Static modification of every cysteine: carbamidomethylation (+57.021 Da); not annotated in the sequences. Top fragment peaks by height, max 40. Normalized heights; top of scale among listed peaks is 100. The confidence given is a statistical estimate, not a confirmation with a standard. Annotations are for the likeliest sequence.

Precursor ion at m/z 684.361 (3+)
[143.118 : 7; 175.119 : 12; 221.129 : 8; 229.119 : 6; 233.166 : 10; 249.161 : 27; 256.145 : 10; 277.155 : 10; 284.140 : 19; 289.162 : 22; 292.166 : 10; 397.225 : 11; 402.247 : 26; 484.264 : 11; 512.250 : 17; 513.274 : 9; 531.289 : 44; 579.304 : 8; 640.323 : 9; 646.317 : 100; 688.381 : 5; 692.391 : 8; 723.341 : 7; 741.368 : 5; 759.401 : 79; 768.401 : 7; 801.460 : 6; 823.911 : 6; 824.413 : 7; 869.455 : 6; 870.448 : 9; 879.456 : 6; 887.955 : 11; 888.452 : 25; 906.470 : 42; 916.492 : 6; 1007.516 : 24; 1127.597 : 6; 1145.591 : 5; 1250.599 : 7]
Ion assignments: 175.12 is y1 +R, 289.16 is y3 +GG, 402.25 is y4 +L, 531.29 is y5 +E, 646.32 is y6 +D, 759.40 is y7 +I, 906.47 is y8 +F, 1007.52 is y9 +T, 1250.60 is y11 +DQ, 823.91 is y14 2+ +PWL, 887.96 is y15 2+ +K, 277.16 is b2 +IY, 688.38 is b5 +KPW, 801.46 is b6 +L, 916.49 is b7 +D, 1145.59 is b9 +QT, 513.27 is y5-H2O, 888.45 is y8-H2O, 879.46 is y15-NH3 2+, 1127.60 is b9-H2O, 249.16 is a2, 229.12 is LD internal, 256.15 is PW-CO internal, 284.14 is PW internal, 292.17 is YK internal, 397.23 is PWL internal, 512.25 is PWLD internal, 824.41 is y14 2+ isotope
Candidate sequences:
  IYKPWLDQTFIDELGGR (0.99)
Mods: none | Molecular formula: C96H143N23O27 | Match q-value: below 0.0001 | Measured neutral mass: 2050.061 Da | Order not shown by the fragments: I1-Y2, P4-W5

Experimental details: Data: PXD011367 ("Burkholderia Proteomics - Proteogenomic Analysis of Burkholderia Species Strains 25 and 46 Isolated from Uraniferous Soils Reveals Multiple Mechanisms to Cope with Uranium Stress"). In terms of species, the sample is from Burkholderia sp. H5.7(2011). Sample details: strain: SRS-46; genome: SAMN08567954; material: cells; treatment: untreated (no uranium); dose: 0 µM uranium; time: 1 day; medium: 4 M medium with 0.04% yeast extract. The proteins underwent trypsin digestion. Acquired on Q Exactive.